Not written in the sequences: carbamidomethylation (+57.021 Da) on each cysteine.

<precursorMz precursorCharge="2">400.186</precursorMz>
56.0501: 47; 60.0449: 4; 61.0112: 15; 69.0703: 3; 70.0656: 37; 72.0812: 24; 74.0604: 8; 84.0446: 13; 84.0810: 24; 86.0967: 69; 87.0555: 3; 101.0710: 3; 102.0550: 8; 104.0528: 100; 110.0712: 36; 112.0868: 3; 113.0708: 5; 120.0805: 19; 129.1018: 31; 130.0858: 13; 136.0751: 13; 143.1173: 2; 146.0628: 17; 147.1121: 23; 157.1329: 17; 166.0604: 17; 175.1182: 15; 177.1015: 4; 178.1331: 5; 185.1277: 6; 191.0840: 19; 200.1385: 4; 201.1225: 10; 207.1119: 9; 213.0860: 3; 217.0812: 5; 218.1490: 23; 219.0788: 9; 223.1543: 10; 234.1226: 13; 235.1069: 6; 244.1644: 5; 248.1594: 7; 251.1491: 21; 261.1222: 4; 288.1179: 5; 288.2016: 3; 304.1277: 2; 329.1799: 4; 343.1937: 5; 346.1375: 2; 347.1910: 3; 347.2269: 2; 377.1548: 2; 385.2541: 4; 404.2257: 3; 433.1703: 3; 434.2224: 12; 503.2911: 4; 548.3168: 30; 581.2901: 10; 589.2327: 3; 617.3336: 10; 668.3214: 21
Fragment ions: 60.0449 [Imm-S], 84.0446 [Imm-E-H2O], 84.0810 [Imm-K-NH3], 102.0550 [Imm-E], 104.0528 [Imm-M], 120.0805 [Imm-F], 129.1018 [y1-H2O], 130.0858 [y1-NH3], 147.1121 [y1], 191.0840 [a2], 200.1385 [y2-H2O], 201.1225 [y2-NH3], 218.1490 [y2], 219.0788 [b2], 288.1179 [int SEA], 329.1799 [y3-H2O], 347.1910 [y3], 434.2224 [y4], 581.2901 [y5], 668.3214 [y6]
First choice: MSFSEAK
Certainty: 99%
Alternative assignments: none in contention
Molecular formula: C34H54N8O12S
Calculated mass: 798.3582 Da
Cleavages seen: 6 of 6
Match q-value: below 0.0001
From protein: Desmoplakin b (LOC115591463, A0A671W225)
Neutral mass: 798.357 Da

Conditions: The sample is from Sparus aurata. Cleaved with trypsin. The instrument was Q Exactive.